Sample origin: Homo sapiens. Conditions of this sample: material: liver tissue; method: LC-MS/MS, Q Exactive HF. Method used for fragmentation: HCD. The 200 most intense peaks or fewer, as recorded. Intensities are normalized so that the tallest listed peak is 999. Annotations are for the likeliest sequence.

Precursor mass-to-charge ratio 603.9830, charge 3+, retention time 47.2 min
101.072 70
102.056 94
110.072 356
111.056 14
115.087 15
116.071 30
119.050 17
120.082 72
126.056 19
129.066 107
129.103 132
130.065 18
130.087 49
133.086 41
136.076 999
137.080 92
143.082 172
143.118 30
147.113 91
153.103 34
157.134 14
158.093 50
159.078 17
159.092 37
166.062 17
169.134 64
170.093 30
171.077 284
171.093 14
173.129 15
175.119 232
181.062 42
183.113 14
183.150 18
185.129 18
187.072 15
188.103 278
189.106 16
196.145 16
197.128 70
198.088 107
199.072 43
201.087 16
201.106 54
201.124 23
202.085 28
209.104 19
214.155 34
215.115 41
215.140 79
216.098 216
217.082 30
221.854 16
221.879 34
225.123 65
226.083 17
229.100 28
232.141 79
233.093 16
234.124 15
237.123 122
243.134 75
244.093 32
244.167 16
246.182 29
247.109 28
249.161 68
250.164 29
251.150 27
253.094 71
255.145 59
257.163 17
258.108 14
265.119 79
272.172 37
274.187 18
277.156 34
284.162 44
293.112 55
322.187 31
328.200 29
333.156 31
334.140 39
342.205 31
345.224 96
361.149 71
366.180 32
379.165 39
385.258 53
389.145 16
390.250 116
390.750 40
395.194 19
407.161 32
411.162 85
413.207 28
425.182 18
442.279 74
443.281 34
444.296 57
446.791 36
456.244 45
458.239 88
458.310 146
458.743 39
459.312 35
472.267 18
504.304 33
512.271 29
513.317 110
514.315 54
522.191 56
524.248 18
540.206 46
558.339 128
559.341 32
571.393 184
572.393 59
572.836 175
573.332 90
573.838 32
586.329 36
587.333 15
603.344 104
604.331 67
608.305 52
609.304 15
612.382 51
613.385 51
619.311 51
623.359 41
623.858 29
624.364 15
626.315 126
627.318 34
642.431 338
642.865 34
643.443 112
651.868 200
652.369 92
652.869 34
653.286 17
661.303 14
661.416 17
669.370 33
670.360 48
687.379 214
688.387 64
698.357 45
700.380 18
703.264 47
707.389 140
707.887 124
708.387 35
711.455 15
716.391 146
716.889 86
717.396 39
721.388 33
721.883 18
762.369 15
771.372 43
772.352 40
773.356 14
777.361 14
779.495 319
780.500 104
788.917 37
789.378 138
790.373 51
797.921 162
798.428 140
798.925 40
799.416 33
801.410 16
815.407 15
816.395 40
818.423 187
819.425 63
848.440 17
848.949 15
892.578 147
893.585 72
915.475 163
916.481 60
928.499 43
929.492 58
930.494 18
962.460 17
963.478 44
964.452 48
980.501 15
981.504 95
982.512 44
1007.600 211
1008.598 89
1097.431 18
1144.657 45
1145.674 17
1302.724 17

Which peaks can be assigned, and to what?
y1 +R = 175.119; y2 +G = 232.141; y3 +L = 345.224; y4 +I = 458.310; y5 +L = 571.393; y6 +A = 642.431; y7 +H = 779.495; y7++ = 390.250; y8 +I = 892.578; y8++ = 446.791; y9 +D = 1007.600; y9++ = 504.304; y10 +H = 1144.657; y10++ = 572.836; y11++ +T = 623.359; y12 +G = 1302.724; y12++ = 651.868; y13++ +E = 716.391; y14++ +Y = 797.921; y15++ +T = 848.440; b2 +NT = 216.098; b3 +Y = 379.165; y1-NH3 = 158.093; y2-NH3 = 215.115; y3-NH3 = 328.200; y12-H2O++ = 642.865; y13-H2O++ = 707.389; y14-H2O++ = 788.917; b2-H2O = 198.088; b2-NH3 = 199.072; b3-H2O = 361.149; a2 = 188.103; int. AL-CO = 157.134; int. GT = 159.078; int. AL = 185.129; int. EG = 187.072; int. HA = 209.104; int. TY-CO = 237.123; int. TY-H2O = 247.109; int. IH = 251.150; int. HD = 253.094; int. TY = 265.119; int. YE = 293.112; int. IHA = 322.187; int. HDI = 366.180; int. GTHD = 411.162; int. EGTH = 425.182; immonium E = 102.056; immonium H = 110.072; immonium Y = 136.076; immonium Y M+1 = 137.080; a2 M+1 = 189.106; y7++ M+1 = 390.750; y4 M+1 = 459.312; y5 M+1 = 572.393; y10++ M+1 = 573.332; y10++ M+2 = 573.838; y11++ M+1 = 623.858; y11++ M+2 = 624.364; y12++ M+1 = 652.369; y12++ M+2 = 652.869; y13-H2O++ M+1 = 707.887; y13-H2O++ M+2 = 708.387; y13++ M+1 = 716.889; y13++ M+2 = 717.396; y7 M+1 = 780.500; y14++ M+1 = 798.428; y14++ M+2 = 798.925; y15++ M+1 = 848.949; y8 M+1 = 893.585; y9 M+1 = 1008.598

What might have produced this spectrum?
1. NTYEGTHDIHALILGR	0.99

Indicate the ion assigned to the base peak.
m/z 136.076 is immonium Y: the immonium ion of tyrosine.